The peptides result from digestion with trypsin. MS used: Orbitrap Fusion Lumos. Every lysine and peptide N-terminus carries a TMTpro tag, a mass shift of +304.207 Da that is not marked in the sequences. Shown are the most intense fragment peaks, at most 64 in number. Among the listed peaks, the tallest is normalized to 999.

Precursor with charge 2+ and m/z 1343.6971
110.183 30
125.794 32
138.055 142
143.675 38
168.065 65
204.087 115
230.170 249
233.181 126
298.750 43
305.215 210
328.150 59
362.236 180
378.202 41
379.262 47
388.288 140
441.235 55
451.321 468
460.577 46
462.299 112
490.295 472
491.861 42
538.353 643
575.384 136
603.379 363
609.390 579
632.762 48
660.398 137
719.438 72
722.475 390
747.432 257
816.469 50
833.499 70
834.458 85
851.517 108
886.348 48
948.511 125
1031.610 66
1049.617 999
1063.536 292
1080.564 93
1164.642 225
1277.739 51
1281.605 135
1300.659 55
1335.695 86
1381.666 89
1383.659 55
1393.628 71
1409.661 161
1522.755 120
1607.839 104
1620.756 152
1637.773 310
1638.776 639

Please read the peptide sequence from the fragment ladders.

At charge 2+, a precursor m/z of 1343.6971 gives a neutral mass of 2685.380 Da.

With water plus a proton (19.018) as the starting point, the y ladder from the C-terminus reads:
y1 451.321: +432.303 = K(+304.21)
y2 538.353: +87.032 = S
y3 609.390: +71.037 = A
y4 722.475: +113.085 = L/I
y5 851.517: +129.042 = E
y7 1049.617: +198.100 = a gap that fits P + T (order open)
y8 1164.642: +115.025 = D
y9 1277.739: +113.097 = L/I
Spacing between the final y ion and MH+: 1408.65 = unidentified residues

b ions: N-terminus first, starting mass one proton (1.007):
b1 362.236: +361.229 = G with the terminal +304.21
b2 490.295: +128.059 = Q
b3 603.379: +113.084 = L/I
b4 660.398: +57.019 = G
b5 747.432: +87.034 = S
b6 834.458: +87.026 = S
b7 948.511: +114.053 = N
b8 1063.536: +115.025 = D
b? 1281.605: +218.069 = a gap that fits A + M(+15.99), or M + S (order open)
b? 1409.661: +128.056 = Q
b? 1522.755: +113.094 = L/I
b? 1637.773: +115.018 = D

These singly charged ions give only part of the sequence: GQLGSSND{218.069}QLD{198.100}ELASK. I and L are not distinguished.

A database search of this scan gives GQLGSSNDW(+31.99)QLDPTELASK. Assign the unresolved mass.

218.069 Da is W(+31.99), whose residues add up to 218.069.
198.100 Da is PT, whose residues add up to 198.100.
Calculated mass 2685.374 Da; observed 2685.380 Da.

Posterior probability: 90%
Peaks accounted for: 451.321: y1+ | 538.353: y2+ | 609.390: y3+ | 722.475: y4+ | 851.517: y5+ | 1049.617: y7+ | 1164.642: y8+ | 1277.739: y9+ | 362.236: b1+ | 490.295: b2+ | 603.379: b3+ | 660.398: b4+ | 747.432: b5+ | 834.458: b6+ | 948.511: b7+ | 1063.536: b8+ | 1281.605: b9+ | 1409.661: b10+ | 1522.755: b11+ | 1637.773: b12+ | 833.499: y5-H2O+ | 1031.610: y7-H2O+ | 1620.756: b12-NH3+ | 462.299: a2+ | 575.384: a3+ | 719.438: a5+ | 1381.666: a10+ | 328.150: PTE internal | 441.235: PTEL internal | 305.215: tag ion